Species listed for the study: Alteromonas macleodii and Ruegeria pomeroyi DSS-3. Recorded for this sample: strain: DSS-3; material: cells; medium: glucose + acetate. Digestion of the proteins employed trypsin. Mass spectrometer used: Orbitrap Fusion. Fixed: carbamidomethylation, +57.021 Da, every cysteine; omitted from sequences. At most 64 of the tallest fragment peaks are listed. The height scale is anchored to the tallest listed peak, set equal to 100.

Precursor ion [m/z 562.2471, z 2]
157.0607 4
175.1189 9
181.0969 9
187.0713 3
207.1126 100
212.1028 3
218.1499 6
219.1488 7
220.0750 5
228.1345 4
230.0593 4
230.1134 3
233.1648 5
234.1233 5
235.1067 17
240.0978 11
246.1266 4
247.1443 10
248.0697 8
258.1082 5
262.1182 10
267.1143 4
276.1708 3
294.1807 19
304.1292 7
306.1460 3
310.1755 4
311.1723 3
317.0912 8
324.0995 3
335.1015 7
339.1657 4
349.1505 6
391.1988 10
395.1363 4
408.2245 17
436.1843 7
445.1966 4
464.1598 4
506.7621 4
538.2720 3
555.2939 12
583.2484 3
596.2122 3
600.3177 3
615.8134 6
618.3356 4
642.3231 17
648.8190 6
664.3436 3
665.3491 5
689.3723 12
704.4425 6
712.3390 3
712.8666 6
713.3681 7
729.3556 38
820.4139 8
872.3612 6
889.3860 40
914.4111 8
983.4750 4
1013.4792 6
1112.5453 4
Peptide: AYCSSFNFK (prob. 99%)
Modified residues: only the fixed ones; Calculated monoisotopic mass: 1122.4804 Da; Error: -0.7 ppm; Intensity explained: 62%; Backbone bonds with an ion: 6 of 8; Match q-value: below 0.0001; From protein: Energy-dependent translational throttle protein EttA (ettA, Q5LW96); Position in protein: 422-430; Species: Ruegeria pomeroyi; Neutral mass: 1122.480 Da; Stretches of unproven order: A1-Y2, F8-K9
Ions assigned: [(207.1126, "a2"), (220.0750, "internal-CS-CO"), (230.0593, "internal-CS-H2O"), (234.1233, "internal-FN-CO"), (235.1067, "b2"), (248.0697, "internal-CS"), (262.1182, "internal-FN"), (276.1708, "y2-H2O"), (294.1807, "y2"), (317.0912, "internal-CSS-H2O"), (324.0995, "internal-YC"), (335.1015, "internal-CSS"), (349.1505, "internal-SFN"), (391.1988, "y3-NH3"), (395.1363, "b3"), (408.2245, "y3"), (436.1843, "internal-SSFN"), (445.1966, "y7++"), (464.1598, "b4-H2O"), (555.2939, "y4"), (642.3231, "y5"), (729.3556, "y6"), (872.3612, "y7-NH3"), (889.3860, "y7")]